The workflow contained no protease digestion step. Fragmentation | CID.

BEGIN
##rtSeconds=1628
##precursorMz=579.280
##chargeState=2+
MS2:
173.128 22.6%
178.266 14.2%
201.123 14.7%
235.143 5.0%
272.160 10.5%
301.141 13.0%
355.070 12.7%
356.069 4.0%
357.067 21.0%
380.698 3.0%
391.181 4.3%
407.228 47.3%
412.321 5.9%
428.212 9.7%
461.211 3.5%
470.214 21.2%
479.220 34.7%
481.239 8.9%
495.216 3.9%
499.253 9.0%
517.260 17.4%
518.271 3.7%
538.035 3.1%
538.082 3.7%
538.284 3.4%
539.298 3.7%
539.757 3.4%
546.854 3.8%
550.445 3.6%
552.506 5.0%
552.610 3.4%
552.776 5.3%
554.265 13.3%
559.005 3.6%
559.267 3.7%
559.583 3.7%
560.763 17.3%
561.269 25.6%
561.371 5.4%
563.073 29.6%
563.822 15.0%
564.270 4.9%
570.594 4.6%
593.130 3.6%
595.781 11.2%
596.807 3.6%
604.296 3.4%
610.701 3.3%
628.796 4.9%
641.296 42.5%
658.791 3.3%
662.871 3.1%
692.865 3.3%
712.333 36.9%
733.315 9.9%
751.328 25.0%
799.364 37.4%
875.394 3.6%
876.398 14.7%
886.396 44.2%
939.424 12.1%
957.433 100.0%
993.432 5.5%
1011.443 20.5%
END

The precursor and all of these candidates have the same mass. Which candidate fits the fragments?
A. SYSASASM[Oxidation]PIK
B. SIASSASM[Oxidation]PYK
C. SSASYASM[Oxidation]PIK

Final answer: B, SIASSASM[Oxidation]PYK. b and y ions that find a matching peak: 1 for A, 14 for B and 1 for C.

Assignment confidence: 99%
Assignments: y_3 +PYK (407.228), y_4 +M[Oxidation] (554.265), y_5 +S (641.296), y_6 +A (712.333), y_7 +S (799.364), y_8 +S (886.396), y_9 +A (957.433), y_9++ (479.220), b_2 +SI (201.123), b_3 +A (272.160), b_6 +SSA (517.260), b_7 +S (604.296), b_8 +M[Oxidation] (751.328), b_10 +PY (1011.443), y_7-H2O++ (391.181), y_9-H2O (939.424), y_9-H2O++ (470.214), b_5-H2O (428.212), b_6-H2O (499.253), b_8-H2O (733.315), b_10-H2O (993.432), a_2 (173.128)